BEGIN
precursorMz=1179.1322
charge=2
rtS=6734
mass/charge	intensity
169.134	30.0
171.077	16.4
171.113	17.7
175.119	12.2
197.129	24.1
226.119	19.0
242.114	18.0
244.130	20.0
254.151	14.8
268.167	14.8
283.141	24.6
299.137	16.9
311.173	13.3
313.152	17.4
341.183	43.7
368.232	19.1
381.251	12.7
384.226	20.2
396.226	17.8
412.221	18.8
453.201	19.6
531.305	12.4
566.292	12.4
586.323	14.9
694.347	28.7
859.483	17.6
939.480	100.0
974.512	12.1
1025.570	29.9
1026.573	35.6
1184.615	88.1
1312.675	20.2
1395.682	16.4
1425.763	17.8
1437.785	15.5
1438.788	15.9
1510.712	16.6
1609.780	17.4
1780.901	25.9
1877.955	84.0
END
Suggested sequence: AVLPVPPEELQPEQVAELWGR (0.90)
Modified residues: none | Chemical formula: C108H169N27O32 | Calculated mass: 2356.2427 Da | Explained intensity: 44% | Backbone bonds with an ion: 9 of 20 | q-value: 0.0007 | Protein match: Epidermal growth factor-like protein 8 (EGFL8, Q99944) | Precursor neutral mass: 2356.250 Da | Order not fixed by the main ion series: A1-V2, L3-P4, P7-E9, P12-E17, L18-G20
Peak assignments:
175.119  y1+ +R
531.305  y4+ +LWG
1184.615  y10+
1312.675  y11+ +Q
1425.763  y12+ +L
1780.901  y15+ +PEE
1877.955  y16+ +P
939.480  y16++
171.113  b2+ +AV
381.251  b4+ +LP
453.201  internal-PPEE
694.347  internal-PPEELQ

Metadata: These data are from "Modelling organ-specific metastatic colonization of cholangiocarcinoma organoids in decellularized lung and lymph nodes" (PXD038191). The sample is from Homo sapiens. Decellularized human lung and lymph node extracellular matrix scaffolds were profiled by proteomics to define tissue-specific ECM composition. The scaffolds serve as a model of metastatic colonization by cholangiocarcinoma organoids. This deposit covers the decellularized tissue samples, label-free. Conditions of this sample: material: decellularized lung tissue. The proteins underwent trypsin digestion. Instrument: Orbitrap Fusion Lumos, HCD.